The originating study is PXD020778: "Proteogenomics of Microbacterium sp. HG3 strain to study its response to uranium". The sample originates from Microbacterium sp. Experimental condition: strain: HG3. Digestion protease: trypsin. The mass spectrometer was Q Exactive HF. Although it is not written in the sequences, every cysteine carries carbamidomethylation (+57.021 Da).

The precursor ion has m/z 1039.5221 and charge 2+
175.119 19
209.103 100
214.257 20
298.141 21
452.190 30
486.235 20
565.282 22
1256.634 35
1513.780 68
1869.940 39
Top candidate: HANEISAVTNQFVNSYKR - probable
Formula: C90H140N28O29
Share of listed intensity explained: 78%
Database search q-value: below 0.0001
Order not fixed by the main ion series: H1-A2, N3-E4, S6-V8, T9-K17
Assignments: 175.12 = y(1), 209.10 = b(2), 452.19 = b(4), 1256.63 = y(10), 1513.78 = y(13), 1869.94 = y(16)